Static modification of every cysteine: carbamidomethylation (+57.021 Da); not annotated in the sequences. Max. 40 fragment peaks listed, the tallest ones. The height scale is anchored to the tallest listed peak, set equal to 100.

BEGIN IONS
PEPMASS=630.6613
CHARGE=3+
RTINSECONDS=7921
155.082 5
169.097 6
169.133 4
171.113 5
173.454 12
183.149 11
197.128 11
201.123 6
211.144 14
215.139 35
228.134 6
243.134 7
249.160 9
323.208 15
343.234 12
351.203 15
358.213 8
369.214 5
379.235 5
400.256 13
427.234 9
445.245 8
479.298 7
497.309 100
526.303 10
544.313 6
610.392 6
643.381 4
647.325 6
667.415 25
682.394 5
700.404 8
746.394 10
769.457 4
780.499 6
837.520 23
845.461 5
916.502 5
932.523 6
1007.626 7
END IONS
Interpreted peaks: 647.33: y5, 746.39: y6, 845.46: y7, 916.50: y8, 201.12: b2
Proposed sequence: VTDVTESIEAVVEEIEK (high, 90%)
Chemical formula: C81H136N18O33 | Share of listed intensity explained: 7% | Protein's organism: Fusobacterium nucleatum | Order not shown by the fragments: V1-T2, D3-E9, E13-K17

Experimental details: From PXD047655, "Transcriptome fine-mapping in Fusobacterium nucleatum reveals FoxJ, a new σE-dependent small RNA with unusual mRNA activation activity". Organism(s): Fusobacterium nucleatum subsp. nucleatum ATCC 23726. Conditions of this sample: strain: ATCC 23726; material: cells; genome: NZ_CP028109.1. Enzyme: trypsin. Run on Orbitrap Fusion, fragmented with HCD.